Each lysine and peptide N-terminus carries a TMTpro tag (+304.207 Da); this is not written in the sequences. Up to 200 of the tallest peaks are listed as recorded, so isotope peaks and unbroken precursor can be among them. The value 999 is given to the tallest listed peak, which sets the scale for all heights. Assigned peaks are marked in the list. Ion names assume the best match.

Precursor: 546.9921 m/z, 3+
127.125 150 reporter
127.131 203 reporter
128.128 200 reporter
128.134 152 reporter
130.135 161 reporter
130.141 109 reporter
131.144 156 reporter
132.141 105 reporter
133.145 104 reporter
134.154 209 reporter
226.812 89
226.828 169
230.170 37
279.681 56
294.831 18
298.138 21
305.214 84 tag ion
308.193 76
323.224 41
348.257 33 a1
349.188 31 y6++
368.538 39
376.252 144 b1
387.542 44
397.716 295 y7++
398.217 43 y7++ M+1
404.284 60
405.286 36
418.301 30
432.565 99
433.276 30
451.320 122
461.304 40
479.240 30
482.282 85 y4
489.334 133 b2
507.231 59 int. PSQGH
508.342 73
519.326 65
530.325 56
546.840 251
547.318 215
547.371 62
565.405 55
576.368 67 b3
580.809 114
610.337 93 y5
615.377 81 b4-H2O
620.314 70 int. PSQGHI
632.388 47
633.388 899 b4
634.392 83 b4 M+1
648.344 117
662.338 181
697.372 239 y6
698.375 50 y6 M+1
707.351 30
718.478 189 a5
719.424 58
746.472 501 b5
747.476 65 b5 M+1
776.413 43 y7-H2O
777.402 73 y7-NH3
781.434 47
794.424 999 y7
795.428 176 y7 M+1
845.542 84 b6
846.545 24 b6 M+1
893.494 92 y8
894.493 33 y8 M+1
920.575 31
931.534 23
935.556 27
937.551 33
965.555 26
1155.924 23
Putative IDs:
- AISGIVPSQGHIR (0.99)
Mods: only the fixed ones
Molecular formula: C66[13C]7H124N20[15N]2O20
Error: +0.4 ppm
Intensity explained: 71%
Bonds covered: 9 of 12
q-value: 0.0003
Source protein: Branched-chain amino acid transport system ATP-binding protein (livF, Q6MHZ5)
Position in protein: 49-61
Organism: Bdellovibrio bacteriovorus
Precursor neutral mass: 1637.954 Da
Residues whose order the peaks leave open: G10-R13

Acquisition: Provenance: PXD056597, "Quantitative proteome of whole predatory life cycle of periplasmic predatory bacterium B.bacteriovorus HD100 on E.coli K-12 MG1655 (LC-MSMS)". Sample organism: Bdellovibrio bacteriovorus HD100. Sample conditions: strain: HD100 and K-12 MG1655; material: cell pellet; genotype: wild type; medium: Ca/HEPES buffer. Proteins were proteolysed with trypsin. These spectra were measured on Orbitrap Fusion Lumos.